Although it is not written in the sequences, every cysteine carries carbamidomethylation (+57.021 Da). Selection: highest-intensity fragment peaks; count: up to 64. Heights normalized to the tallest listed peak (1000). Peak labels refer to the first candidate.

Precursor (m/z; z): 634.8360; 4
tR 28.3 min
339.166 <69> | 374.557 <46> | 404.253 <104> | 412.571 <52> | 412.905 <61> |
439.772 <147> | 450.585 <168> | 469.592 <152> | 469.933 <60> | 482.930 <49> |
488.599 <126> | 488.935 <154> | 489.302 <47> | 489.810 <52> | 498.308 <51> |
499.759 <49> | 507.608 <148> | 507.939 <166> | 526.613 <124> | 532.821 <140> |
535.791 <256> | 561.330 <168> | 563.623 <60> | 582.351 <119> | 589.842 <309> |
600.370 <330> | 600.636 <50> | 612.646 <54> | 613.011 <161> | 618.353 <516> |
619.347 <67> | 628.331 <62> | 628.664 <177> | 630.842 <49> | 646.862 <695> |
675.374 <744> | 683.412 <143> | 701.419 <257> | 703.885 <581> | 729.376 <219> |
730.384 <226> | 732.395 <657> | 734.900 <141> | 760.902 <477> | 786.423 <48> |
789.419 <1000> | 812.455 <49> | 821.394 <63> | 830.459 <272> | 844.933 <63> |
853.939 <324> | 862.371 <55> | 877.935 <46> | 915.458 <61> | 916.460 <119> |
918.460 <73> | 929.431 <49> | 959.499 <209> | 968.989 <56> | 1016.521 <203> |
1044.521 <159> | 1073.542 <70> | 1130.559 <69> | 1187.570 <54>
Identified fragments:
m/z 582.351: y_5
m/z 404.253: y_7(2+)
m/z 439.772: y_8(2+)
m/z 489.302: y_9(2+)
m/z 532.821: y_10(2+)
m/z 561.330: y_11(2+)
m/z 374.557: y_11(3+)
m/z 589.842: y_12(2+)
m/z 618.353: y_13(2+)
m/z 412.571: y_13(3+)
m/z 646.862: y_14(2+)
m/z 675.374: y_15(2+)
m/z 450.585: y_15(3+)
m/z 703.885: y_16(2+)
m/z 469.592: y_16(3+)
m/z 732.395: y_17(2+)
m/z 488.599: y_17(3+)
m/z 760.902: y_18(2+)
m/z 507.608: y_18(3+)
m/z 789.419: y_19(2+)
m/z 526.613: y_19(3+)
m/z 853.939: y_20(2+)
m/z 918.460: y_21(2+)
m/z 612.646: y_21(3+)
m/z 968.989: y_22(2+)
m/z 600.370: b_6
m/z 701.419: b_7
m/z 830.459: b_8
m/z 959.499: b_9
m/z 1016.521: b_10
m/z 1073.542: b_11
m/z 1130.559: b_12
m/z 844.933: y_20-H2O(2+)
m/z 683.412: b_7-H2O
m/z 812.455: b_8-H2O
m/z 499.759: b_10-H2O(2+)
m/z 821.394: b_20-NH3(2+)
m/z 412.905: y_13(3+) M+1
m/z 488.935: y_17(3+) M+1
m/z 507.939: y_18(3+) M+1
Candidate: KVASTLTEEGGGGGGGGGSVAPKPPRGR, firm
Modifications: none
Precursor mass error: -0.2 ppm
Matched intensity: 80%
Cleavages seen: 17 of 27
Protein: Zinc finger protein 384 (ZNF384, Q8TF68)
Position in protein: 167-194
Neutral mass: 2535.315 Da
Order not fixed by the main ion series: K1-L6, P22-K23, P24-R28

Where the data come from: Source species: Homo sapiens. The sample: strain: U2OS; treatment: untreated; time: 0 h; extract: His10-SUMO-2 conjugate purification (denaturing). Protease: trypsin. Fragmentation was done with HCD.